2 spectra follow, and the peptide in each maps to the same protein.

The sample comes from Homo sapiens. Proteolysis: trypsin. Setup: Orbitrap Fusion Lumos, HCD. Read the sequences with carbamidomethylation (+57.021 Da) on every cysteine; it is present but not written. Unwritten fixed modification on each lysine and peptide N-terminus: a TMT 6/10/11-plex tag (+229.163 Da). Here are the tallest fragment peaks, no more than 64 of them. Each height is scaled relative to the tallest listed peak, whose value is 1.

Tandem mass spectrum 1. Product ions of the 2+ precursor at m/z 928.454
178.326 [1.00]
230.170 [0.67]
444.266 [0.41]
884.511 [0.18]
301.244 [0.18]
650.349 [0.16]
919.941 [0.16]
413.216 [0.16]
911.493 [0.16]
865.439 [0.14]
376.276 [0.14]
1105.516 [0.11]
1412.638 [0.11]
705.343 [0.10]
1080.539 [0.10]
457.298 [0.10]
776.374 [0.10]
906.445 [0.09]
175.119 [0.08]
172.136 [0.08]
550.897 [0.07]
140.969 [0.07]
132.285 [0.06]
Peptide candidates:
1. VDCTANTNTCNK (confidence 99%)
Interpreted peaks: 230.17 (intact tag); 301.24 (a1); 376.28 (y1); 444.27 (b2); 650.35 (y3); 705.34 (b4); 776.37 (b5); 865.44 (y5); 919.94 (precursor-NH3²⁺); 1080.54 (y7); 1105.52 (b8); 1412.64 (y10)

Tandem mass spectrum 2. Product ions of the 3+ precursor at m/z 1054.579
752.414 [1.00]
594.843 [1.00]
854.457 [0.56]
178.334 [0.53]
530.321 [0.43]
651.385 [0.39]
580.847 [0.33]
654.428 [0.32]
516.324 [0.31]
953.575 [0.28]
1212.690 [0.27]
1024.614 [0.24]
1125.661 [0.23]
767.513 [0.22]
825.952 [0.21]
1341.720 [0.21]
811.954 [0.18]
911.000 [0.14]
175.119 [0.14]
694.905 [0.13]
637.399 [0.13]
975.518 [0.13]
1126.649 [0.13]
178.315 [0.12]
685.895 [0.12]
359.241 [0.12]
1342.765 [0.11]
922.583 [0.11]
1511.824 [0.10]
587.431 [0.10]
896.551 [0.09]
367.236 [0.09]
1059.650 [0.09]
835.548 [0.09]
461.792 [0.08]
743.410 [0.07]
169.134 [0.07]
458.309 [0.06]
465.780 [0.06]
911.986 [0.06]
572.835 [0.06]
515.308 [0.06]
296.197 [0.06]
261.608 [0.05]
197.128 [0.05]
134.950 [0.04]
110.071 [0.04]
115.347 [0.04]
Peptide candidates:
1. KTFSHELSDFGLESTAGEIPVVAIR (confidence 99%)
Interpreted peaks: 110.07 (immonium H); 169.13 (internal PV-CO); 175.12 (y1); 197.13 (internal PV); 296.20 (internal PVV); 359.24 (y3); 367.24 (internal PVVA); 458.31 (y4); 461.79 (b4²⁺); 530.32 (b5²⁺); 587.43 (b1); 594.84 (b6²⁺); 637.40 (y6-NH3); 651.39 (b7²⁺); 654.43 (y6); 685.90 (b8-H2O²⁺); 694.91 (b8²⁺); 743.41 (b9-H2O²⁺); 752.41 (b9²⁺); 767.51 (y7); 825.95 (b10²⁺); 835.55 (b3); 854.46 (b11²⁺); 896.55 (y8); 911.00 (b12²⁺); 922.58 (b4); 953.58 (y9); 975.52 (b13²⁺); 1024.61 (y10); 1059.65 (b5); 1125.66 (y11); 1212.69 (y12); 1341.72 (y13); 1511.82 (y15)

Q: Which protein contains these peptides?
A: Protein disulfide-isomerase A3 (PDIA3, P30101).

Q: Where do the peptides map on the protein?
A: VDCTANTNTCNK (83-94), KTFSHELSDFGLESTAGEIPVVAIR (305-329).

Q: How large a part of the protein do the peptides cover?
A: They cover 7% of the protein, 37 of its 505 residues.